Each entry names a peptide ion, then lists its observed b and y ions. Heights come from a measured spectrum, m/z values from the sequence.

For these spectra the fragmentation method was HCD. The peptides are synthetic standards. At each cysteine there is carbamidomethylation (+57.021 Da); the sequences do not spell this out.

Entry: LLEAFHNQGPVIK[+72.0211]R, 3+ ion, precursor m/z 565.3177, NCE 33
[
175.119(44) = y1
227.175(50) = b2
342.724(7) = y5++
356.218(4) = b3
375.235(27) = y2
488.319(34) = y3
554.283(2) = b10++
560.815(77) = y9++
587.388(11) = y4
634.349(19) = y10++
669.867(31) = y11++
684.440(52) = y5
734.389(72) = y12++
741.462(86) = y6
790.931(40) = y13++
869.520(47) = y7
953.484(2) = b8
983.563(100) = y8
1010.505(3) = b9
1120.622(23) = y9
1206.627(3) = b11
1267.691(4) = y10
1338.728(2) = y11
]

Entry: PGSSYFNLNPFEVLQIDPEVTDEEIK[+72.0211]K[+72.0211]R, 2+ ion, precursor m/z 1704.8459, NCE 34
[
175.119(19) = y1
375.235(11) = y2
575.351(20) = y3
639.277(14) = b6
753.320(15) = b7
866.404(21) = b8
946.520(27) = y6
980.447(18) = b9
1162.595(21) = y8
1261.663(15) = y9
1487.759(100) = y11
1602.786(17) = y12
]

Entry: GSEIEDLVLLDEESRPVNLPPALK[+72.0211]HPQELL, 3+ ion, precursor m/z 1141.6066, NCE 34
[
145.061(14) = b2
274.103(79) = b3
387.187(27) = b4
516.230(9) = b5
599.340(100) = y5
631.257(18) = b6
657.874(9) = y11++
736.399(41) = y6
744.341(41) = b7
771.438(7) = y13++
843.409(36) = b8
843.415(36) = b15++
869.499(9) = y15++
936.515(19) = y7
991.065(9) = y17++
1120.108(11) = y19++
1177.621(18) = y20++
1217.689(24) = y10
1234.163(24) = y21++
1290.705(38) = y22++
1314.742(99) = y11
1340.239(17) = y23++
1454.295(16) = y25++
1518.816(8) = y26++
1685.823(9) = b15
]

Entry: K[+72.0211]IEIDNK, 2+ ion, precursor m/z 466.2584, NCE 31
[
147.113(100) = y1
261.156(47) = y2
314.207(55) = b2
366.200(4) = y6++
376.183(39) = y3
443.250(92) = b3
489.267(28) = y4
556.334(10) = b4
618.309(55) = y5
731.393(49) = y6
785.404(3) = b6
]

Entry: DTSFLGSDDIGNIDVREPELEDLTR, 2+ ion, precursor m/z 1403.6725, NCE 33
[
175.119(32) = y1
276.167(10) = y2
304.114(8) = b3
389.251(62) = y3
504.278(22) = y4
633.320(8) = y5
746.404(14) = y6
934.989(100) = y16++
972.500(46) = y8
992.503(56) = y17++
1101.542(10) = y9
1346.159(25) = y24++
1356.712(36) = y11
]